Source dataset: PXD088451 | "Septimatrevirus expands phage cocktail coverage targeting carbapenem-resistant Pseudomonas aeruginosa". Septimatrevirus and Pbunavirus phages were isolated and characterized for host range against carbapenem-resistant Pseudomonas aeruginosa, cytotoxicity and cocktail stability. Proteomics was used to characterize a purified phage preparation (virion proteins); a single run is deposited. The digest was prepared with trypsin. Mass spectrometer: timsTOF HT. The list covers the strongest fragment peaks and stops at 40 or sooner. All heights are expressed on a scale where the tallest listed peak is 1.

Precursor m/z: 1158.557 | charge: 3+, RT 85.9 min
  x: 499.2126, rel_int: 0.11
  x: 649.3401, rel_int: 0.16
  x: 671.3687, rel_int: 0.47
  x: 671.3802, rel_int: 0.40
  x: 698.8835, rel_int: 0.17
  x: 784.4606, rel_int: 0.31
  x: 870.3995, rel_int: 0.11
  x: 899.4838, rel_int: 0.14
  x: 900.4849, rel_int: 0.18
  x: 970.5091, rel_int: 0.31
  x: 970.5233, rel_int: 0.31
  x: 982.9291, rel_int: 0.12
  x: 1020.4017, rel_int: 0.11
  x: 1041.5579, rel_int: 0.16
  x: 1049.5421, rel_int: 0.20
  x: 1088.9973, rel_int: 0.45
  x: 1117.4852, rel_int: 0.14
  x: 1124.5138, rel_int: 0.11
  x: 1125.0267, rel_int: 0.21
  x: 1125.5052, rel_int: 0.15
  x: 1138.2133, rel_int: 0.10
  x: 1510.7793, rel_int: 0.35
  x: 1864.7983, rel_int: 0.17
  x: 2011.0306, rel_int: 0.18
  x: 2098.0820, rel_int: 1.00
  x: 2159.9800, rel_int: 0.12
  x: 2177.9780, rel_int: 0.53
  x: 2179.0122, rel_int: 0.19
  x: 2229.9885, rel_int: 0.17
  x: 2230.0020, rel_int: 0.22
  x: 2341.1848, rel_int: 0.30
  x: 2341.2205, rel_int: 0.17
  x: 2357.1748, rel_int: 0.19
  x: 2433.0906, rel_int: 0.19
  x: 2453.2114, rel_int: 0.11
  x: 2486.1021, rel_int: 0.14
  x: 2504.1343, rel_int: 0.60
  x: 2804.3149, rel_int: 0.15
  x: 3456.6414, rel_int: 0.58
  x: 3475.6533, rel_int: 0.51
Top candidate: SADPQDM[Oxidation]STALGWSTSNVVNVAGQAADLPDAAVAK
Match probability: 0.90
Chemical formula: C146H233N41O55S
Theoretical neutral mass: 3472.6416 Da
Bonds covered: 14 of 34
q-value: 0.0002
From protein: Uncharacterized protein (A0A6M4B9K2)
Residues: 158-192
Precursor neutral mass: 3472.649 Da
Stretches of unproven order: S1-Q5, D6-A10, G12-W13, T15-V18, A22-Q24, P29-K35
Ion assignments: 671.3687 -> y7+, 784.4606 -> y8+, 899.4838 -> y9+, 970.5233 -> y10+, 1041.5579 -> y11+, 649.3401 -> y14++, 698.8835 -> y15++, 1510.7793 -> y16+, 2011.0306 -> y21+, 2098.0820 -> y22+, 1049.5421 -> y22++, 2341.1848 -> y24+, 499.2126 -> b5+, 1020.4017 -> b10+, 1864.7983 -> b18+, 2433.0906 -> b24+, 2504.1343 -> b25+, 2159.9800 -> b21-NH3+, 2230.0020 -> b22-H2O+, 2486.1021 -> b25-H2O+